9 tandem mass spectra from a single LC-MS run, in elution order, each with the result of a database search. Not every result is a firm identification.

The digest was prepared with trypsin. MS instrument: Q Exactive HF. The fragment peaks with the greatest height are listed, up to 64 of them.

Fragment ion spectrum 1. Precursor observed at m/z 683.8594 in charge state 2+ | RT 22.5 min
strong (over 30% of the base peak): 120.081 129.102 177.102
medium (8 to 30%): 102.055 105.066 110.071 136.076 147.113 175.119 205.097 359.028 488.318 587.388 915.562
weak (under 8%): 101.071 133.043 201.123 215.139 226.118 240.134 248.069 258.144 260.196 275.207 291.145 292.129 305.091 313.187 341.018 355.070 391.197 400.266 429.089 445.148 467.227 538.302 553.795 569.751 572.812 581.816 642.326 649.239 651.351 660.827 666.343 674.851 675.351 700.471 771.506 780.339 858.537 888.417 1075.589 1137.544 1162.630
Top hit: GFSC[+57.0215]GSAIVGGVKK (almost certain)
Elemental formula: C59H99N17O18S
Intensity explained: 68%
Taxon: Bos taurus
Observed mass: 1365.704 Da
Fragment ions: F immonium at 120.081, y1-H2O at 129.102, C(cam) immonium at 133.043, y1 at 147.113, a2 at 177.102, b2 at 205.097, int. SC[+57.0215] at 248.069, y2 at 275.207, b3 at 292.129, int. SC[+57.0215]G at 305.091, int. VGGV at 313.187, y5 at 488.318, y11^2+ at 538.302, y12-H2O^2+ at 572.812, y12^2+ at 581.816, y6 at 587.388, b7-H2O at 649.239, parent-H2O^2+ at 674.851, parent-NH3^2+ at 675.351, y7 at 700.471, y8 at 771.506, b8 at 780.339, y9 at 858.537, y10 at 915.562, y11 at 1075.589, y12 at 1162.630

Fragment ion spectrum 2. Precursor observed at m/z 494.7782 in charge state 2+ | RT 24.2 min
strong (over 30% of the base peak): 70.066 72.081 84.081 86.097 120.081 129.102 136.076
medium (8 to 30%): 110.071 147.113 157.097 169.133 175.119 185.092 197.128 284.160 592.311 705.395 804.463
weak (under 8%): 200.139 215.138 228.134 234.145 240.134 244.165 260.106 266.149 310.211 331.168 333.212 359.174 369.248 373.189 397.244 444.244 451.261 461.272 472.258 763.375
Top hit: SPVIMQVSK (almost certain)
Elemental formula: C43H77N11O13S
Intensity explained: 84%
Observed mass: 987.542 Da
Fragment ions: P immonium at 70.066, V immonium at 72.081, K-NH3 immonium at 84.081, L/I immonium at 86.097, y1-H2O at 129.102, y1 at 147.113, a2 at 157.097, int. PV-CO at 169.133, b2 at 185.092, int. PV at 197.128, int. QV-CO at 200.139, int. QV at 228.134, y2 at 234.145, int. MQ at 260.106, b3-H2O at 266.149, b3 at 284.160, int. PVI at 310.211, y3 at 333.212, int. MQV at 359.174, a4 at 369.248, int. IMQ at 373.189, b4 at 397.244, y4-NH3 at 444.244, y8^2+ at 451.261, y4 at 461.272, int. VIMQ at 472.258, y5 at 592.311, y6 at 705.395, y7 at 804.463

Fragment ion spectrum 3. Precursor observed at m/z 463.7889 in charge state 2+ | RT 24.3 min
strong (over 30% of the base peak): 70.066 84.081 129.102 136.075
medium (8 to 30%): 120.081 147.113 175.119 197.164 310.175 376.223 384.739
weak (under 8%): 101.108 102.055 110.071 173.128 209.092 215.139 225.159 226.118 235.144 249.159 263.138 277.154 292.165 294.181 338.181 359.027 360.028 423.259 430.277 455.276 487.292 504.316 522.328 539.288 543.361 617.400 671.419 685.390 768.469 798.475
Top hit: no reliable match
Observed mass: 925.563 Da

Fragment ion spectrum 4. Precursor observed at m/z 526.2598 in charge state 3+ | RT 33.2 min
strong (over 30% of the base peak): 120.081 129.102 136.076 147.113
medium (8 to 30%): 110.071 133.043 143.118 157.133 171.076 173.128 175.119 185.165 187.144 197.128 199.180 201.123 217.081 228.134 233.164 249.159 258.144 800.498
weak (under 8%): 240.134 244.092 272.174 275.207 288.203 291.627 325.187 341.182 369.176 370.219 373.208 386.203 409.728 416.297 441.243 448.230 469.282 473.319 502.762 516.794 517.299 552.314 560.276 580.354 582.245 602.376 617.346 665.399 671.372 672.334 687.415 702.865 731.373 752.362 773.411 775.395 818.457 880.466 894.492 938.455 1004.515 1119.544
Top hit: TDQLDGETDWKLR (highly likely)
Elemental formula: C67H105N19O25
Intensity explained: 11%
Taxon: Bos taurus
Observed mass: 1575.758 Da
Fragment ions: y1 at 175.119, b2 at 217.081, y2 at 288.203, y6^2+ at 409.728, y3 at 416.297, y8^2+ at 502.762, y9^2+ at 560.276, y4 at 602.376, y11-NH3^2+ at 672.334, y6 at 818.457, y8 at 1004.515, y9 at 1119.544

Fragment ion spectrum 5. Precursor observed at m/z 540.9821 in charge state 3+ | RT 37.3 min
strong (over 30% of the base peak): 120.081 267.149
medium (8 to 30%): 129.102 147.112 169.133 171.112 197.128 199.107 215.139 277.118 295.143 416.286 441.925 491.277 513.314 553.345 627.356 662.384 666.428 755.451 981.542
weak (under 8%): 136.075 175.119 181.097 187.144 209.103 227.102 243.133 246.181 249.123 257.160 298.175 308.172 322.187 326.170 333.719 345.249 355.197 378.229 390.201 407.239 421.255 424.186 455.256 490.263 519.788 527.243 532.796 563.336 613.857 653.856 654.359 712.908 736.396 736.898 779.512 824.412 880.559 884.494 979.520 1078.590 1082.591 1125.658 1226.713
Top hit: VPTPTGSTTILHAVVK (almost certain)
Elemental formula: C73H125N19O22
Intensity explained: 29%
Observed mass: 1619.924 Da
Fragment ions: y1-H2O at 129.102, y1 at 147.112, a2 at 169.133, b2 at 197.128, y2 at 246.181, b3 at 298.175, int. HAV at 308.172, int. LHA at 322.187, y6^2+ at 333.719, y3 at 345.249, int. HAVV at 407.239, y4 at 416.286, int. LHAV at 421.255, y13^3+ at 441.925, y5 at 553.345, y11^2+ at 563.336, y12^2+ at 613.857, y13^2+ at 662.384, y6 at 666.428, y14^2+ at 712.908, y7 at 779.512, b9-H2O at 824.412, y8 at 880.559, y11 at 1125.658, y12 at 1226.713
Likely also present: FFEITPEKNPQLR (3+), giving y1 at 175.119, b2 at 295.143, b3 at 424.186, y4 at 513.314, y5 at 627.356, y6 at 755.451, y7 at 884.494, y8 at 981.542, y9 at 1082.591

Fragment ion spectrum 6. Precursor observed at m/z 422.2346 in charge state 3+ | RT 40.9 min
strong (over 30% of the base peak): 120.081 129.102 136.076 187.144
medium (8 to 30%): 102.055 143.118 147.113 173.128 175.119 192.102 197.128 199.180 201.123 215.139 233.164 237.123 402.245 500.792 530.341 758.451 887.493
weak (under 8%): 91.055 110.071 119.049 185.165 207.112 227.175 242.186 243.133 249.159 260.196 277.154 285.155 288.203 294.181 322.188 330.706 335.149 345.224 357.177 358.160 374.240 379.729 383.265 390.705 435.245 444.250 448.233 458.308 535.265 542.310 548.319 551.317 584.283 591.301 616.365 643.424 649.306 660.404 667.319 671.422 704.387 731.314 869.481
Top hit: YTLEDLKNLR (almost certain)
Elemental formula: C56H93N15O18
Intensity explained: 37%
Observed mass: 1263.682 Da
Fragment ions: E immonium at 102.055, Y immonium at 136.076, y1 at 175.119, a2 at 237.123, y2 at 288.203, int. LED at 358.160, y6^2+ at 379.729, y3 at 402.245, y7-H2O^2+ at 435.245, y7^2+ at 444.250, y8^2+ at 500.792, y4 at 530.341, y9-H2O^2+ at 542.310, y9^2+ at 551.317, y5 at 643.424, y6 at 758.451, y7-H2O at 869.481, y7 at 887.493

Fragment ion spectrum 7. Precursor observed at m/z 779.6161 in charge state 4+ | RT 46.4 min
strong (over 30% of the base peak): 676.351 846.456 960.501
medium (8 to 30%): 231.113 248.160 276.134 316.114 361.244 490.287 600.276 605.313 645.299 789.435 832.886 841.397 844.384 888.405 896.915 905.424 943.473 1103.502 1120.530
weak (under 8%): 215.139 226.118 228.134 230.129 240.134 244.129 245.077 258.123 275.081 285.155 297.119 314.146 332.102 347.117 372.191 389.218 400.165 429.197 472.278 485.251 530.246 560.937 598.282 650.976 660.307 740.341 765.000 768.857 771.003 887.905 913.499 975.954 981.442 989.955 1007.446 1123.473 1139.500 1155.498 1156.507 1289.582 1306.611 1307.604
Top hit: no confident match
Observed mass: 3114.435 Da

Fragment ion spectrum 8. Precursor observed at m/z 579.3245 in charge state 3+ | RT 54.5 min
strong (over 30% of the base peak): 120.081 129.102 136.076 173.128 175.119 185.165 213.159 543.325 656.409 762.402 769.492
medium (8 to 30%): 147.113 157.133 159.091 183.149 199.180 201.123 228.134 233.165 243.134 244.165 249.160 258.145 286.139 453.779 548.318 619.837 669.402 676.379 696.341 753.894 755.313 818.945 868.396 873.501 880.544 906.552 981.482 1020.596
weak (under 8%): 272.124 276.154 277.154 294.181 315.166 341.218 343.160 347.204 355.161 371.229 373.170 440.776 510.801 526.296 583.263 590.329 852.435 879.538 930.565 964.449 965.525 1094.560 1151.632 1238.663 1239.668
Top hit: VLGDLSMNHIIPVATR (almost certain)
Elemental formula: C76H130N22O22S
Intensity explained: 48%
Observed mass: 1734.952 Da
Fragment ions: int. LS-CO at 173.128, y1 at 175.119, a2 at 185.165, int. LS at 201.123, b2 at 213.159, int. LGD at 286.139, y3 at 347.204, int. GDLS at 373.170, y8^2+ at 453.779, y9^2+ at 510.801, y5-NH3 at 526.296, y5 at 543.325, y11^2+ at 619.837, y6 at 656.409, y12^2+ at 676.379, y14-NH3^2+ at 753.894, y14^2+ at 762.402, y7 at 769.492, y15^2+ at 818.945, y8 at 906.552, y9 at 1020.596, y10 at 1151.632, y11 at 1238.663, y11 M+1 at 1239.668

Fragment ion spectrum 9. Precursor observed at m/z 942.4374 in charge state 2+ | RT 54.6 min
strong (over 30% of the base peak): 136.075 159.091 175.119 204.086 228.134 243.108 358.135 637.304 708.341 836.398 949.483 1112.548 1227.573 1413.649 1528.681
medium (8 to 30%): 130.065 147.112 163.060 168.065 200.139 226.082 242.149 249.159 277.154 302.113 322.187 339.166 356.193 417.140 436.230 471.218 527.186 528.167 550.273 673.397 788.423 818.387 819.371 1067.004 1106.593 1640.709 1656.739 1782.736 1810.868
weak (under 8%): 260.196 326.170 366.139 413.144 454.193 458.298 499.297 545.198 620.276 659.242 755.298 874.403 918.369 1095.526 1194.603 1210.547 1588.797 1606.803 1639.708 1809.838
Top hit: LNQDWDYLQASNNFR (about even) or INQDWDYLQASNNFR (about even)
The sequence fits with Ile and with Leu.
Observed mass: 1882.860 Da
Fragment ions, assuming the first: Y immonium at 136.075, W immonium at 159.091, y1 at 175.119, a2 at 200.139, b2 at 228.134, int. LQ at 242.149, int. NQ at 243.108, int. YL-CO at 249.159, int. YL at 277.154, int. DW at 302.113, y2 at 322.187, b3-NH3 at 339.166, b3 at 356.193, int. NQD at 358.135, int. DWD at 417.140, y3 at 436.230, b4-NH3 at 454.193, b4 at 471.218, int. QDWD at 545.198, y4 at 550.273, y5-NH3 at 620.276, y5 at 637.304, y6 at 708.341, b6-NH3 at 755.298, y7-H2O at 818.387, y7-NH3 at 819.371, y7 at 836.398, b7-NH3 at 918.369, y8 at 949.483, y9-NH3 at 1095.526, y9 at 1112.548, y10-NH3 at 1210.547, y10 at 1227.573, y11 at 1413.649, y12 at 1528.681, y13-NH3 at 1639.708, y13-NH3 M+1 at 1640.709, y13 at 1656.739